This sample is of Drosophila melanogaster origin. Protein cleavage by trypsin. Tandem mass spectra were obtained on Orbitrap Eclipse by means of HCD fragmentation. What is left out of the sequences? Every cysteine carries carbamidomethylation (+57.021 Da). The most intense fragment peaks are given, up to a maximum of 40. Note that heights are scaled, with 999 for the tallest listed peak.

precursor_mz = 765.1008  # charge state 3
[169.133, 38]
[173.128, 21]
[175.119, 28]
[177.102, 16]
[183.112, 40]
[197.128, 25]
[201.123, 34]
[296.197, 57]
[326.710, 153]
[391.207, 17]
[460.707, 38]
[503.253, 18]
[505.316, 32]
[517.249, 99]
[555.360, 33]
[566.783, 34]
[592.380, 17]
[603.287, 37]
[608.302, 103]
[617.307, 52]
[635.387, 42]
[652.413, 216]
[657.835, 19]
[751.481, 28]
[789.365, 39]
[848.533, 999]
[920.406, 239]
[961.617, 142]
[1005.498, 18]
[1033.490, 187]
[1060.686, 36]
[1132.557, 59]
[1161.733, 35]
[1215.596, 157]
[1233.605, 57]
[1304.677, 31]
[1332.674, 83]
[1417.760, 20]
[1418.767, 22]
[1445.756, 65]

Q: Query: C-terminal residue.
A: It is arginine (R).

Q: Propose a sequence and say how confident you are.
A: YARPDWMIVTVLPVPPLAVR 99%

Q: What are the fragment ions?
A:
169.133	internal PV-CO
173.128	internal VT-CO
175.119	y1
183.112	internal VT-H2O
197.128	internal PV
201.123	internal VT
326.710	y6²⁺
391.207	b3
460.707	b7²⁺
517.249	b8²⁺
555.360	y5
566.783	b9²⁺
603.287	b5
608.302	b10-H2O²⁺
617.307	b10²⁺
635.387	y6-NH3
652.413	y6
657.835	b11-H2O²⁺
751.481	y7
789.365	b6
848.533	y8
920.406	b7
961.617	y9
1005.498	a8
1033.490	b8
1060.686	y10
1132.557	b9
1161.733	y11
1215.596	b10-H2O
1233.605	b10
1304.677	a11
1332.674	b11
1417.760	a12
1418.767	a12 iso1
1445.756	b12

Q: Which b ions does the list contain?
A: b3, b5, b6, b7, b8, b9, b10, b11 and b12.

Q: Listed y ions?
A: y1, y5, y6, y7, y8, y9, y10 and y11.